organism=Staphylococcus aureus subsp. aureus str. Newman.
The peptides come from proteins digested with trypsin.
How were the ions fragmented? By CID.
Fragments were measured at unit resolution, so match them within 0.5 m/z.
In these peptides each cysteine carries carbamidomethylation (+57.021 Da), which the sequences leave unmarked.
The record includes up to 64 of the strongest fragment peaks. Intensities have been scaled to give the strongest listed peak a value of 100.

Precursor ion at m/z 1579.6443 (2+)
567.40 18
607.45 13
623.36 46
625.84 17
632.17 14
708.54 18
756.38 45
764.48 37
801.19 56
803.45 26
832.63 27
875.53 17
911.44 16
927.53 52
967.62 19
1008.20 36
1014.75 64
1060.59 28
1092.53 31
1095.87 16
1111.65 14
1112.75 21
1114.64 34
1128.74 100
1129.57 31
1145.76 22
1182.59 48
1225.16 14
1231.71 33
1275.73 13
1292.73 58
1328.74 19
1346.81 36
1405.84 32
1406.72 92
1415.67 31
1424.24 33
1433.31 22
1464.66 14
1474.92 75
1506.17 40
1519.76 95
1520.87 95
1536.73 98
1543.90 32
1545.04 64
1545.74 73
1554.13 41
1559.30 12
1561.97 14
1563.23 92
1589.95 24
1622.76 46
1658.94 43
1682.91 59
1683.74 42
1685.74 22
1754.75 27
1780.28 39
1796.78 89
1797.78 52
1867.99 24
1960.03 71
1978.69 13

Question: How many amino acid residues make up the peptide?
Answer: It contains 25 residues.

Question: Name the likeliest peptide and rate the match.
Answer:
- YNNYSNNNQSYNYNNYNSYNTNSYR[+10.0083] - almost certain, 99%

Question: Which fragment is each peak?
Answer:
* 756.38 = b6
* 764.48 = y6
* 927.53 = y7
* 967.62 = b8-NH3
* 1014.75 = y8
* 1111.65 = y9-NH3
* 1112.75 = b9
* 1128.74 = y9
* 1129.57 = y9 M+1
* 1182.59 = b10-NH3
* 1405.84 = y11
* 1519.76 = y12
* 1520.87 = y12 M+1
* 1682.91 = y13
* 1683.74 = y13 M+1
* 1796.78 = y14
* 1797.78 = y14 M+1
* 1867.99 = b15
* 1960.03 = y15

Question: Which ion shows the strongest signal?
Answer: m/z 1128.74 is identified as y9, representing the last 9 residues (NSYNTNSYR), charge 1+.

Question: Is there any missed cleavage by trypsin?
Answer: Missed cleavages: none.

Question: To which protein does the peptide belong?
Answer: Staphylococcal secretory antigen ssaA2 (ssaA2, Q99RX4), residues 101 to 125.

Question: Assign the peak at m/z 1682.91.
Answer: Identity of m/z 1682.91: y13 - the last 13 residues (YNNYNSYNTNSYR), charge 1+.